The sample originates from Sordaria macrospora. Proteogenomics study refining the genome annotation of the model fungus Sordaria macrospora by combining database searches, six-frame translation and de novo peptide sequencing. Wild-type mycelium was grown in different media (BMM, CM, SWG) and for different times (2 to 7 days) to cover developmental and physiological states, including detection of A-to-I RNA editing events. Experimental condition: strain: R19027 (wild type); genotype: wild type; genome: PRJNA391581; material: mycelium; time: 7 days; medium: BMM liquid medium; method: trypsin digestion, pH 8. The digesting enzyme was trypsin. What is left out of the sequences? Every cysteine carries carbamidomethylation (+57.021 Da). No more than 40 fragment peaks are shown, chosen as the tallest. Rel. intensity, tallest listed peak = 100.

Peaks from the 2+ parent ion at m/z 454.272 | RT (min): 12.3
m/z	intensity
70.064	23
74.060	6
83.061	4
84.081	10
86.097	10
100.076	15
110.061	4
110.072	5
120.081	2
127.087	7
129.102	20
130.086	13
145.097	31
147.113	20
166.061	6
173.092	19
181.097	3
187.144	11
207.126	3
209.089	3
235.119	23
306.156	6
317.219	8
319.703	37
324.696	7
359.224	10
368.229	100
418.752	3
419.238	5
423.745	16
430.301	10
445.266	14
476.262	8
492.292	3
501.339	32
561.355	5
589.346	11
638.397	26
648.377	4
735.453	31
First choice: ATPHAIGLK
Confidence: confident
Molecular formula: C41H70N12O11
Monoisotopic mass: 906.5287 Da
Explained intensity: 82%
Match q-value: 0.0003
From protein: Uncharacterized protein (SMACR_01511, A0A8S8ZJU7)
Location: 478-486
Taxon: Sordaria macrospora
Observed mass: 906.529 Da
Peptide ends: one end was not made by the enzyme
Residues the ladder does not order: G7-L8
Peak labels: {"immonium P": 70.06, "immonium T": 74.06, "immonium K-NH3": 84.08, "immonium L/I": 86.10, "immonium H": 110.07, "y1-H2O": 129.10, "y1-NH3": 130.09, "a2": 145.10, "y1": 147.11, "b2": 173.09, "int PH-CO": 207.13, "int PH": 235.12, "int PHA": 306.16, "y3": 317.22, "y6++": 319.70, "y7++": 368.23, "y8++": 418.75, "int PHAI": 419.24, "y4": 430.30, "parent-H2O++": 445.27, "int PHAIG": 476.26, "y5": 501.34, "int PHAIGL": 589.35, "y6": 638.40, "y7": 735.45}